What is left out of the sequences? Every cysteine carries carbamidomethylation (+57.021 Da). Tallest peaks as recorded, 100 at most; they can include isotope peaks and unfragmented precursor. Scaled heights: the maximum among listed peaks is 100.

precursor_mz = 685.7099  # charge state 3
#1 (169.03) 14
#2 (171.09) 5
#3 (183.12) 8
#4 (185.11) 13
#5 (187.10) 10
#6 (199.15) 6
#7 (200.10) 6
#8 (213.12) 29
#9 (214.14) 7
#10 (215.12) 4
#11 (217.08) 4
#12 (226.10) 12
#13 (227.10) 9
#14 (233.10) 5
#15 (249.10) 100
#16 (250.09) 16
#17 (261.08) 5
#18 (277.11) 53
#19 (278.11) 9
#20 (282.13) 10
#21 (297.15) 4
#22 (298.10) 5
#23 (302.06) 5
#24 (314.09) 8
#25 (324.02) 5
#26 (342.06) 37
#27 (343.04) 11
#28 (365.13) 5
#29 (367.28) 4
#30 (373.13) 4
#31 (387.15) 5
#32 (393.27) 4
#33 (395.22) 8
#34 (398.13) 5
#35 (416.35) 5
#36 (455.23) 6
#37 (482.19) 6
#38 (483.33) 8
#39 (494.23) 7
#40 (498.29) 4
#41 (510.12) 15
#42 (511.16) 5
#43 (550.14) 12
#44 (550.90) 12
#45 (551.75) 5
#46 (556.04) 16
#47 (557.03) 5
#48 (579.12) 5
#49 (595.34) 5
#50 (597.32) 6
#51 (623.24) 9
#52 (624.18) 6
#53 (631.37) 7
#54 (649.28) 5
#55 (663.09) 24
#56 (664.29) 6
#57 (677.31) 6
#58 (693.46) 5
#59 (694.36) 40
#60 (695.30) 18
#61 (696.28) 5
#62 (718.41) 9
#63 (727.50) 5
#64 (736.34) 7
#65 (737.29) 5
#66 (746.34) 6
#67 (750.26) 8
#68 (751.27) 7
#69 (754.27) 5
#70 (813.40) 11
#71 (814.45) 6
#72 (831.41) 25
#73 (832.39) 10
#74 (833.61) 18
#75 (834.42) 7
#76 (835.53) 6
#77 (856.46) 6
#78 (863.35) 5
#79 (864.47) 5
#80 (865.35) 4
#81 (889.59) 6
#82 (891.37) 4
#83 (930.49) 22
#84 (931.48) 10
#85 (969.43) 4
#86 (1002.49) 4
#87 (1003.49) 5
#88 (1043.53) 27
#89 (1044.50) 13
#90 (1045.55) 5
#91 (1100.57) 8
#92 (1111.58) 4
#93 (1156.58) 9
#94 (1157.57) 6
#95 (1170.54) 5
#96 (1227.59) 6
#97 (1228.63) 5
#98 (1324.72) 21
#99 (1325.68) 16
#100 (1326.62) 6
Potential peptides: {"YILPDEPAIIVHPNWAAK(+8.01)": "99%"}
PTMs: a heavy SILAC label on K18; Elemental formula: C92[13C]6H147N21[15N]2O25; Calculated monoisotopic mass: 2054.1080 Da; Error: -0.1 ppm; Share of listed intensity explained: 49%; Bonds covered: 14 of 17; Taxon: Homo sapiens; Precursor neutral mass: 2054.108 Da; Order not fixed by the main ion series: Y1-I2, P4-D5, A17-K18
Fragment assignments: y2 at 226.10, a2 at 249.10, b2 at 277.11, y3 at 297.15, y4 at 483.33, y15+++ at 556.04, y5 at 597.32, y12++ at 663.09, y6-NH3 at 677.31, y6 at 694.36, y6 M+1 at 695.30, y13-H2O++ at 718.41, y13++ at 727.50, y7-H2O at 813.40, y7 at 831.41, y7 M+1 at 832.39, y15++ at 833.61, y8 at 930.49, y8 M+1 at 931.48, y9 at 1043.53, y9 M+1 at 1044.50, y10 at 1156.58, y10 M+1 at 1157.57, y11 at 1227.59, y11 M+1 at 1228.63, y12 at 1324.72, y12 M+1 at 1325.68

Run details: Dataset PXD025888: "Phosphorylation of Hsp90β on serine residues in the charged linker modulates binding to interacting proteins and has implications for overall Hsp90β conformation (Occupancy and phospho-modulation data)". Sample source (organism): Homo sapiens. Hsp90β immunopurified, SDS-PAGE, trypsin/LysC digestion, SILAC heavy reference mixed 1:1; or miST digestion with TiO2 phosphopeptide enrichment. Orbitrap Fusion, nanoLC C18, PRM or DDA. Data were collected on Orbitrap Fusion. Expect fragment mass errors of up to 0.5 m/z.